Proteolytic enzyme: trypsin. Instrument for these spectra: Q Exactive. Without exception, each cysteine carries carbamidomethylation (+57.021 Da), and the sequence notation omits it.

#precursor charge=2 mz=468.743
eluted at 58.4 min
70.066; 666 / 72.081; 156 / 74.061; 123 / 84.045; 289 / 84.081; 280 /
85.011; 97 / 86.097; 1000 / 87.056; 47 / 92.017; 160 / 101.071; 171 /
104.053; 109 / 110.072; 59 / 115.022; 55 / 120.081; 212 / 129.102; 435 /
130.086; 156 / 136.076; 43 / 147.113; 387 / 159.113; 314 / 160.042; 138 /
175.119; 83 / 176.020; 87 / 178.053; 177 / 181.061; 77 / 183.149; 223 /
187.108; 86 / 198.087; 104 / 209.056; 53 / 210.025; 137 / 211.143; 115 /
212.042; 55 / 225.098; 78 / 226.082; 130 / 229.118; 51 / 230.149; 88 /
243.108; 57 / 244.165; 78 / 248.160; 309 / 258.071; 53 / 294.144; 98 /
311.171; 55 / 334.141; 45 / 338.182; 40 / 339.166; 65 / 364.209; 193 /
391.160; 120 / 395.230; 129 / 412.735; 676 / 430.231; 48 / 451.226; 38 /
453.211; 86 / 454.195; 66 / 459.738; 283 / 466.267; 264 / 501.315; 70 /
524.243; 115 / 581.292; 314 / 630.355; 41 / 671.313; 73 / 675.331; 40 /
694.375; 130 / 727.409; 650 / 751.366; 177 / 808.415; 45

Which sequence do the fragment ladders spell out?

The precursor ion at m/z 468.743 carries charge 2+, so its neutral mass is 935.471 Da.

The y ladder begins at 19.018 (water plus a proton) and is read from the C-terminus:
y1 147.113: +128.095 = K
y2 248.160: +101.047 = T
y3 395.230: +147.070 = F
y4 466.267: +71.037 = A
y5 581.292: +115.025 = D
y6 694.375: +113.083 = L/I
y7 808.415: +114.040 = N
From the last y ion up to MH+: 128.06 = Q

Match: QNLDAFTK, calculated mass 935.471 Da. Caveat: nothing in these steps tells L from I.

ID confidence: secure, 99%
Assignments: y1 at 147.113 | y2 at 248.160 | y3 at 395.230 | y4 at 466.267 | y5 at 581.292 | y6 at 694.375 | y7 at 808.415 | b2 at 243.108 | y1-18 at 129.102 | y1-17 at 130.086 | y2-18 at 230.149 | b2-18 at 225.098 | b2-17 at 226.082 | b3-18 at 338.182 | b3-17 at 339.166 | b4-18 at 453.211 | b4-17 at 454.195 | b5-18 at 524.243 | b6-18 at 671.313 | a1 at 101.071 | p-18^2+ at 459.738 | int DAF at 334.141 | T immonium at 74.061 | Q-17 immonium at 84.045 | K-17 immonium at 84.081 | L/I immonium at 86.097 | N immonium at 87.056 | F immonium at 120.081